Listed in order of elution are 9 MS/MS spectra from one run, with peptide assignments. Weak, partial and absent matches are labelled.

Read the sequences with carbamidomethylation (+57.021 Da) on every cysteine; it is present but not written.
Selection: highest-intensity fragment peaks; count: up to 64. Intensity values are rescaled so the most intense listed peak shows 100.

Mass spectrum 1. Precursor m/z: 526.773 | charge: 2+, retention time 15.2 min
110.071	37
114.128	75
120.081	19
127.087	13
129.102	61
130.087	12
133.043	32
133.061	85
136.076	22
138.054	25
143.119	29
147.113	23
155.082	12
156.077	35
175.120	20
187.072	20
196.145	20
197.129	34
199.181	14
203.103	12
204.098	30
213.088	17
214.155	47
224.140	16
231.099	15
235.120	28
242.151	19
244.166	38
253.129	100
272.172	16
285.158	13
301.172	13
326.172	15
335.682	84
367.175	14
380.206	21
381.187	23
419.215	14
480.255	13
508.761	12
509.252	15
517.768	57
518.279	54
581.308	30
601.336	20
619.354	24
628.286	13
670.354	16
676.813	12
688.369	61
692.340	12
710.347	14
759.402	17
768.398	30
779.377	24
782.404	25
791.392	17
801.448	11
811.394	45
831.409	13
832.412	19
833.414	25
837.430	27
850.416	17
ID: QLTETLNPH 99%
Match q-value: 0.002
Assigned peaks: imm H = 110.071 | y1 = 156.077 | a2 = 214.155 | b2-H2O = 224.140 | y2-H2O = 235.120 | b2 = 242.151 | y2 = 253.129 | b3-NH3 = 326.172 | y3 = 367.175 | y4 = 480.255 | p-H2O++ = 517.768 | y5 = 581.308 | y6-H2O = 692.340 | y6 = 710.347 | b7-H2O = 782.404 | y7 = 811.394

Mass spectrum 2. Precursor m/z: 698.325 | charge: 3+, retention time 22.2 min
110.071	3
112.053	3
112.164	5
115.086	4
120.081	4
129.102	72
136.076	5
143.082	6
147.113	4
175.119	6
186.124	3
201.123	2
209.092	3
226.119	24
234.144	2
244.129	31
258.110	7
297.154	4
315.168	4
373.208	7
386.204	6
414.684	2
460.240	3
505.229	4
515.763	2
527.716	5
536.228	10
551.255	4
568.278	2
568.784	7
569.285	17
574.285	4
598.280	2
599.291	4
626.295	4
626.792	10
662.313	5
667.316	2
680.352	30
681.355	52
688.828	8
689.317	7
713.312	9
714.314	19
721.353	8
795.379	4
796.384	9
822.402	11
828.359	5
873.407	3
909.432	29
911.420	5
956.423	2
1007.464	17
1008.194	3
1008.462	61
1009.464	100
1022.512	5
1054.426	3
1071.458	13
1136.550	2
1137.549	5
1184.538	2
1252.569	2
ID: LN[Deamidated]NHAYNQDISTFNSPEK 50%; LNN[Deamidated]HAYNQDISTFNSPEK 45%
The fragments leave the site open.
Assigned peaks (best match): imm H = 110.071 | imm F = 120.081 | y1-H2O = 129.102 | imm Y = 136.076 | y1 = 147.113 | a2 = 201.123 | a3 = 315.168 | y3 = 373.208 | b7++ = 414.684 | y4 = 460.240 | b9-NH3++ = 527.716 | b9++ = 536.228 | b5 = 551.255 | y10++ = 569.285 | y5 = 574.285 | b6 = 714.314 | y6 = 721.353 | y7 = 822.402 | b7 = 828.359 | y8 = 909.432 | b8 = 956.423 | y9 = 1022.512 | b9-NH3 = 1054.426 | b9 = 1071.458 | y10 = 1137.549 | b10 = 1184.538

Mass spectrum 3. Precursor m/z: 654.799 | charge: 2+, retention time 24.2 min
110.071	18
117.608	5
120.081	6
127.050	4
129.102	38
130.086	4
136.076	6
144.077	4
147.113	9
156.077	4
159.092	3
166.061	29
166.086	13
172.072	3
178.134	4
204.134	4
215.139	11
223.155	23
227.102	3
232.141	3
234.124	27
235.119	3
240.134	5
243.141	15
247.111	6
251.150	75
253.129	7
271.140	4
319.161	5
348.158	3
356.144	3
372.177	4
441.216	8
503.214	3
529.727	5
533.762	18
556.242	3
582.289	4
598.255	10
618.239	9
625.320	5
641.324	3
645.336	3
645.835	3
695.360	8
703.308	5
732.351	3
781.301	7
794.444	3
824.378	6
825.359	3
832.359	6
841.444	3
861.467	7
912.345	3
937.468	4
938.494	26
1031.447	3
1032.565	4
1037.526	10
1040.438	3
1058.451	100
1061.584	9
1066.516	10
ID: LHPEEFDYMK 99%
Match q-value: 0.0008
Assigned peaks: imm H = 110.071 | imm F = 120.081 | y1-H2O = 129.102 | y1-NH3 = 130.086 | imm Y = 136.076 | y1 = 147.113 | a2 = 223.155 | int PE = 227.102 | int HP = 235.119 | b2 = 251.150 | int PEE = 356.144 | y3 = 441.216 | int PEEF = 503.214 | y8++ = 529.727 | y4 = 556.242 | y9++ = 598.255 | int PEEFD = 618.239 | y5 = 703.308 | int PEEFDY = 781.301 | y6 = 832.359 | b8 = 1031.447 | y8-H2O = 1040.438 | y8 = 1058.451

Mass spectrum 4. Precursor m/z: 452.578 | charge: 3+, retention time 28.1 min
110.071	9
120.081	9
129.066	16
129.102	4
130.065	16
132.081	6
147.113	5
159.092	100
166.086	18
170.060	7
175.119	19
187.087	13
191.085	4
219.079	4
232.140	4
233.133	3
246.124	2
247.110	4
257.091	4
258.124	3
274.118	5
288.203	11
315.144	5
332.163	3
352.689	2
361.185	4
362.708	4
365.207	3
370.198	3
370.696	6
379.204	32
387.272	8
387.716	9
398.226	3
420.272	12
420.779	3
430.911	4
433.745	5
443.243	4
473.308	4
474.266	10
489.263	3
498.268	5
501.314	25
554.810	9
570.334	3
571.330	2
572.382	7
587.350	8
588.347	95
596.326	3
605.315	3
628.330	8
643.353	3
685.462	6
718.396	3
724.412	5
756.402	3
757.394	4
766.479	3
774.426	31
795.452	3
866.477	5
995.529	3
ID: VM[Oxidation]IEAAHIIEGR isolated at M+1 99%
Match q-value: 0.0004
Assigned peaks: imm H = 110.071 | y1 = 175.119 | y2 = 232.140 | b2 = 247.110 | y3 = 361.185 | y6++ = 362.708 | y7++ = 398.226 | p-CH4SO+++ = 430.911 | y8++ = 433.745 | y4 = 474.266 | y9-H2O++ = 489.263 | y9++ = 498.268 | y10++ = 554.810 | y5-NH3 = 570.334 | y5 = 587.350 | y11-CH4SO++ = 596.326 | y11++ = 628.330 | y6 = 724.412 | y7 = 795.452 | y8 = 866.477 | y9 = 995.529

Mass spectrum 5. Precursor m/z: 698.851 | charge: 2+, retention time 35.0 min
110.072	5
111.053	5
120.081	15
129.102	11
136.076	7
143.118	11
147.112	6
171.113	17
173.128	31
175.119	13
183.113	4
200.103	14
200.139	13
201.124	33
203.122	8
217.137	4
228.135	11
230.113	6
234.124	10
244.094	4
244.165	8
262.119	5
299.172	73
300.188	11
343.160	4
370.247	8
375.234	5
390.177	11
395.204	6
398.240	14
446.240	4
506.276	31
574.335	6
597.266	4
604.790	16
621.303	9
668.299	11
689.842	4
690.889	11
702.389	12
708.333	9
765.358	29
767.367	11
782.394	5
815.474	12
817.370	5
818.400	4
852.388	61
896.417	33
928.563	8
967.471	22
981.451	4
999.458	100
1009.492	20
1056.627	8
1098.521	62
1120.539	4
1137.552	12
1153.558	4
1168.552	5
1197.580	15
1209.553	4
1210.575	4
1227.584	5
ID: VAQVFSGSN[Deamidated]MSIR 99%
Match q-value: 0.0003
Assigned peaks: imm F = 120.081 | a2 = 143.118 | b2 = 171.113 | int SI-CO = 173.128 | y1 = 175.119 | int SI-H2O = 183.113 | int AQ = 200.103 | int QV-CO = 200.139 | int SI = 201.124 | int QV = 228.135 | b3 = 299.172 | a4 = 370.247 | y3 = 375.234 | b4 = 398.240 | int AQVF = 446.240 | y4 = 506.276 | y11-H2O++ = 604.790 | y5 = 621.303 | p-H2O++ = 689.842 | y6 = 708.333 | y7 = 765.358 | y8 = 852.388 | y9-H2O = 981.451 | y9 = 999.458 | y10 = 1098.521 | y11-NH3 = 1209.553

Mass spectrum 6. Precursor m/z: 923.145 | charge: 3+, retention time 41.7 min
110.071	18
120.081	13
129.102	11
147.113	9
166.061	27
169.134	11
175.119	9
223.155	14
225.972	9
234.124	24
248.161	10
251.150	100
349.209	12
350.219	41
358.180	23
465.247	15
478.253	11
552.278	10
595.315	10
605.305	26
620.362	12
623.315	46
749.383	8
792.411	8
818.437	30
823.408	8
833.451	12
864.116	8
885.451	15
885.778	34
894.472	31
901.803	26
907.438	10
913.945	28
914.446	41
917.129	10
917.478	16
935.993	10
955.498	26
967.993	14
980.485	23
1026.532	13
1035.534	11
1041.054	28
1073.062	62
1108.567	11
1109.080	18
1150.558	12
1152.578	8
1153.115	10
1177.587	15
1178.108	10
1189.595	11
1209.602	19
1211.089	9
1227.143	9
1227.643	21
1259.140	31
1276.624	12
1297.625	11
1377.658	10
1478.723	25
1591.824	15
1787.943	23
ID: IHVDSAPIM[Oxidation]PVLTTSYAHGTSSTPLR 99%
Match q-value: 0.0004
Assigned peaks: imm H = 110.071 | y1 = 175.119 | a2 = 223.155 | b2 = 251.150 | b3 = 350.219 | int PIM[Oxidation] = 358.180 | b4 = 465.247 | y9++ = 478.253 | b5 = 552.278 | b6-H2O = 605.305 | b6 = 623.315 | y8 = 818.437 | b8 = 833.451 | y17-H2O++ = 885.451 | y17++ = 894.472 | p-CH4SO+++ = 901.803 | p-H2O+++ = 917.129 | p-NH3+++ = 917.478 | y18-CH4SO++ = 935.993 | y9 = 955.498 | y18++ = 967.993 | b9 = 980.485 | y10 = 1026.532 | y20-CH4SO++ = 1041.054 | y20++ = 1073.062 | y21++ = 1108.567 | y11 = 1189.595 | y23++ = 1209.602 | y24-CH4SO++ = 1227.143 | y24-CH4SO++ isotope = 1227.643 | y24++ = 1259.140 | y12 = 1276.624 | y13 = 1377.658 | y14 = 1478.723 | y15 = 1591.824 | y17 = 1787.943

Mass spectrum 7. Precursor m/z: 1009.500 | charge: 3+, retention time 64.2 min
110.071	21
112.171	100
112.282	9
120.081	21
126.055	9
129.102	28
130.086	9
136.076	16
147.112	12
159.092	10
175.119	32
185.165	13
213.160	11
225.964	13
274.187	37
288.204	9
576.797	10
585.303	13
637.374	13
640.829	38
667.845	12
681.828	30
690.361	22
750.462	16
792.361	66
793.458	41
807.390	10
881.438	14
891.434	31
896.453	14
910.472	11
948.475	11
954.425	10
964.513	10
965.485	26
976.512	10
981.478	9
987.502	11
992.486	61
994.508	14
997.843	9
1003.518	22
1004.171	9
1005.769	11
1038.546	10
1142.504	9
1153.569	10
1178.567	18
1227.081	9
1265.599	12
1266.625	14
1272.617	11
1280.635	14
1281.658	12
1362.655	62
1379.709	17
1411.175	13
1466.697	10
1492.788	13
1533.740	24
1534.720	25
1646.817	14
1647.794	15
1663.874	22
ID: SSLVHLLCQNQVLGN[Deamidated]PSWTVGCSVDVR 70%; SSLVHLLCQNQVLGNPSWTVGCSVDVR isolated at M+1 25%
Either deamidation, or the instrument picked a heavier isotope.
Assigned peaks (best match): imm H = 110.071 | imm W = 159.092 | y1 = 175.119 | int LV-CO = 185.165 | int LV = 213.160 | y2 = 274.187 | b10++ = 576.797 | b6 = 637.374 | b11++ = 640.829 | y12++ = 681.828 | b12++ = 690.361 | b7 = 750.462 | y7 = 792.361 | b16++ = 881.438 | y8 = 891.434 | b8 = 910.472 | y9 = 992.486 | b9 = 1038.546 | y10 = 1178.567 | y11 = 1265.599 | b11 = 1280.635 | y12 = 1362.655 | b12 = 1379.709 | b13 = 1492.788 | y14 = 1534.720 | b15-H2O = 1646.817 | y15 = 1647.794

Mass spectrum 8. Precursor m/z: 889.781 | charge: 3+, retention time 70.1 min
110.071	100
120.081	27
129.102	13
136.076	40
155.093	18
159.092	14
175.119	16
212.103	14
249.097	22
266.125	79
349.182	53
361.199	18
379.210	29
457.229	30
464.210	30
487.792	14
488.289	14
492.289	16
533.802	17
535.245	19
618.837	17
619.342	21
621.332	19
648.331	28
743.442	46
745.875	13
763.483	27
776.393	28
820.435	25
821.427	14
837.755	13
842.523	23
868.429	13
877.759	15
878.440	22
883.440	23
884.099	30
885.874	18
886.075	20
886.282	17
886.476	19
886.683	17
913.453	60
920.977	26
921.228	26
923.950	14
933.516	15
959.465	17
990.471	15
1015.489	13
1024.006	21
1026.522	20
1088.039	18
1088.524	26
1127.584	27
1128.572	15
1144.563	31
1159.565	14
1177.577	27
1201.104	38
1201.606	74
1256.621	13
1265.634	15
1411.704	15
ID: HQILEQALEDYAQTIHQLAN[Deamidated]SSR isolated at M+1 85%
Assigned peaks: imm H = 110.071 | imm Y = 136.076 | y1 = 175.119 | b2-NH3 = 249.097 | b2 = 266.125 | y3 = 349.182 | b3-H2O = 361.199 | b3 = 379.210 | y8++ = 457.229 | y4 = 464.210 | b4 = 492.289 | y5 = 535.245 | b5 = 621.332 | y6 = 648.331 | y7 = 776.393 | b7 = 820.435 | b15-H2O++ = 868.429 | p-H2O+++ = 883.440 | y8 = 913.453 | y16++ = 923.950 | b8 = 933.516 | y17++ = 959.465 | y9 = 1026.522 | y19++ = 1088.039 | y10 = 1127.584 | y20++ = 1144.563 | b20++ = 1159.565 | b10 = 1177.577 | y21++ = 1201.104 | y21++ isotope = 1201.606 | y22-NH3++ = 1256.621 | b12 = 1411.704

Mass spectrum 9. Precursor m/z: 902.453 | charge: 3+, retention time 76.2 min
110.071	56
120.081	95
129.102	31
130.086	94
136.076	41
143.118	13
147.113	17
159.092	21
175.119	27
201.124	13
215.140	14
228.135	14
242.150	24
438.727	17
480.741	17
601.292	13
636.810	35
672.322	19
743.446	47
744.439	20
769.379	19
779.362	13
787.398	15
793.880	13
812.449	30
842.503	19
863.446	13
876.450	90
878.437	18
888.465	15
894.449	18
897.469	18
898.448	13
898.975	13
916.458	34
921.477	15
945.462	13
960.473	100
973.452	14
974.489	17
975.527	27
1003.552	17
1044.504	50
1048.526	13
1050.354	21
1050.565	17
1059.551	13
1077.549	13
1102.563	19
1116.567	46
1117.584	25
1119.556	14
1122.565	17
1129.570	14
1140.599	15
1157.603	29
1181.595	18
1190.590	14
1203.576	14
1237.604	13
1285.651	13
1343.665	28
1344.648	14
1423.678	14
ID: LPFQETAEGLDAAFVGVPIDTGTSNR 90%
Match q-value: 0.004
Assigned peaks: imm F = 120.081 | y1 = 175.119 | y9++ = 480.741 | b7-H2O = 769.379 | b7 = 787.398 | b8-H2O = 898.448 | b8 = 916.458 | y9 = 960.473 | b9 = 973.452 | y10 = 1059.551 | y11 = 1116.567 | b13 = 1343.665

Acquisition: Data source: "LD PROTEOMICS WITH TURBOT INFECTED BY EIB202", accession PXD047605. Organism(s): Scophthalmus maximus. Turbot were injected intraperitoneally with PBS, live Edwardsiella piscicida EIB202, or inactivated EIB202 to test how immune stimulation changes the liver lipid droplet proteome. Liver lipid droplets were isolated 48 hours after injection and analysed by label-free quantitative proteomics. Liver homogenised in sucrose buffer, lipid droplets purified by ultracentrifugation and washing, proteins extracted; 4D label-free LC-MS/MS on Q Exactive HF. Conditions of this sample: material: liver lipid droplets; time: 48 hours post-injection; treatment: PBS injection (control). Digestion of the proteins employed trypsin. Fragment spectra were generated by HCD and measured on Q Exactive HF.